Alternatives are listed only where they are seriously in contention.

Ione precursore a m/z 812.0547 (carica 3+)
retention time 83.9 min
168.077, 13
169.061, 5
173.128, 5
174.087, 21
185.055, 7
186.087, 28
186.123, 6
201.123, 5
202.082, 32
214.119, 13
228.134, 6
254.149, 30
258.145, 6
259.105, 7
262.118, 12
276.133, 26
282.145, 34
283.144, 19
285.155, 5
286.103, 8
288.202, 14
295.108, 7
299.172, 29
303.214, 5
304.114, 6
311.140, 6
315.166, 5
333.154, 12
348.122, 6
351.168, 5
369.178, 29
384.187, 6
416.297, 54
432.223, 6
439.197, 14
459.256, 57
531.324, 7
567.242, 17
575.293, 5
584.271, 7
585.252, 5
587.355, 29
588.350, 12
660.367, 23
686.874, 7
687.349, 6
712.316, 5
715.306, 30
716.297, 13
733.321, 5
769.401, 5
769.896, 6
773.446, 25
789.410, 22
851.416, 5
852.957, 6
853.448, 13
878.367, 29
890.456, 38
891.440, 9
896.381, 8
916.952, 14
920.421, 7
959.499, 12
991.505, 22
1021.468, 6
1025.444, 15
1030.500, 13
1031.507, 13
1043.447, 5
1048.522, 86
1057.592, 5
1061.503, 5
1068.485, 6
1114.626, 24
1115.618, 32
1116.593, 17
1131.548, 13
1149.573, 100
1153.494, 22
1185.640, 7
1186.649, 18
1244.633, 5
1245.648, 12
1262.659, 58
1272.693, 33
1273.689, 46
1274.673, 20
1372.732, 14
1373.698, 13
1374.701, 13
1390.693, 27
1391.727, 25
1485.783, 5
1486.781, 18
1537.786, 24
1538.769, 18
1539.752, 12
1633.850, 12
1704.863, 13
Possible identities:
- QGISSEMYFQ(+0.98)LTGTTEEDLRK: 0.80
- QGISSEMYFQLTGTTEEDLRK via the M+1 peak: 0.20
The extra dalton could be deamidation or an isotope peak.
Protein match: Trigger factor (tig, Q8CWZ6)
Location: 328-348
Peak labels under the best match: y(10) at 1149.573 | y(9) at 1048.522 | y(11) at 1262.659 | y(3) at 416.297 | y(7) at 890.456 | b(3)-NH3 at 282.145 | b(7)-H2O at 715.306 | b(8)-H2O at 878.367 | b(4)-NH3 at 369.178 | b(3) at 299.172 | b(2) at 186.087 | y(5) at 660.367 | y(6) at 789.410 | y(8) at 991.505 | int YF-CO at 283.144 | y(13) at 1538.769 | b(9)-H2O at 1025.444 | b(2)-H2O at 168.077 | b(7)-NH3 at 716.297 | y(9)-NH3 at 1031.507 | y(12)-H2O M+1 at 1374.701 | y(12)-H2O at 1373.698 | int SSE-H2O at 286.103 | b(8) at 896.381 | int MY at 295.108 | b(6)-H2O at 584.271 | y(4) at 531.324 | y(18)^2 at 1068.485 | int YF at 311.140 | y(13)^2 at 769.896 | y(12)-H2O^2 at 687.349 | int GIS at 258.145 | int SSE at 304.114 | int SEM at 348.122 | int IS-CO at 173.128 | b(7) at 733.321 | y(11)-H2O at 1244.633 | b(6)-NH3 at 585.252 | y(10)^2 at 575.293 | b(2)-NH3 at 169.061 | int IS at 201.123 | y(14)^2 at 851.416 | y(2) at 303.214 | b(9) at 1043.447

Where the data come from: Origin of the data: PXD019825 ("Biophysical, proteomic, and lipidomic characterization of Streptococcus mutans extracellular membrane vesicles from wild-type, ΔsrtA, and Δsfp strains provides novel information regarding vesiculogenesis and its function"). The sample under study is from Streptococcus mutans serotype C. Sample details: material: cytoplasmic membrane; medium: Terleckyj defined medium; genotype: sfp deletion. The protease used was trypsin. Instrument used: Q Exactive HF.